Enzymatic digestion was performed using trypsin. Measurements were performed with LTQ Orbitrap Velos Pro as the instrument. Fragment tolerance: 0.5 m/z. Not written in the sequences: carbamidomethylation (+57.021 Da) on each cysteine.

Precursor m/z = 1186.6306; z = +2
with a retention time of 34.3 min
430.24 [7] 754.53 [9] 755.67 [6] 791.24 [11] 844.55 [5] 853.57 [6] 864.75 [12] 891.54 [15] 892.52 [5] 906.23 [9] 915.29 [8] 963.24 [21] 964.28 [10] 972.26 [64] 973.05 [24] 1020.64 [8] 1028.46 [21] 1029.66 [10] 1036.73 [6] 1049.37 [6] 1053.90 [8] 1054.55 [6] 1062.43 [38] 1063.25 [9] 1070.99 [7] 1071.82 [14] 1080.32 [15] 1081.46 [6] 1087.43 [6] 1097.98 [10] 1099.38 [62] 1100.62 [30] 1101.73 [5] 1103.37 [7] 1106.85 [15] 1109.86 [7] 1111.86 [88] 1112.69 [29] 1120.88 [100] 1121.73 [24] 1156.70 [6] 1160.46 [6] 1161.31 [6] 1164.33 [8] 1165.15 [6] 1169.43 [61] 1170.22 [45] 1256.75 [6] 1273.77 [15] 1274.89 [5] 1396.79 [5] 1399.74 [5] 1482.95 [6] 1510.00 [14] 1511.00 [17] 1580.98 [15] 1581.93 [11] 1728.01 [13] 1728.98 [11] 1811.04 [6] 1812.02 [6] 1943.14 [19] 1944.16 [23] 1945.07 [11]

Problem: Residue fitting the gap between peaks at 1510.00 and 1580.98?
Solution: A residue mass of 71.04, that of alanine (A), matches the observed gap of 70.98.

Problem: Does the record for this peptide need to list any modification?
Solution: No, none to report.

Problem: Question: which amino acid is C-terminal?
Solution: Asparagine (N).

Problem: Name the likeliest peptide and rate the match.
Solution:
  HYIGGLLHHAPSLLAFTNPTVN (almost certain)

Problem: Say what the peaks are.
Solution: 430.24 [y4] | 754.53 [b7] | 791.24 [b15++] | 864.75 [b16++] | 891.54 [b8] | 892.52 [b8 M+1] | 906.23 [b17-H2O++] | 963.24 [b18-H2O++] | 972.26 [b18++] | 1020.64 [b19++] | 1036.73 [y20++] | 1111.86 [b21-H2O++] | 1120.88 [b21++] | 1256.75 [y12-NH3] | 1273.77 [y12] | 1274.89 [y12 M+1] | 1396.79 [b13] | 1510.00 [b14] | 1580.98 [b15] | 1581.93 [b15 M+1] | 1728.01 [b16] | 1728.98 [b16 M+1] | 1811.04 [b17-H2O] | 1812.02 [b17-H2O M+1] | 1943.14 [b18] | 1944.16 [b18 M+1]

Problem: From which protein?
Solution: Glutamine synthetase (glnA1, P9WN39), residues 304 to 325.

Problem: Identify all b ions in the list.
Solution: b7, b8, b13, b14, b15, b16, b18, b19 and b21.

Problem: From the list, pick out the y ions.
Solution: y4, y12 and y20.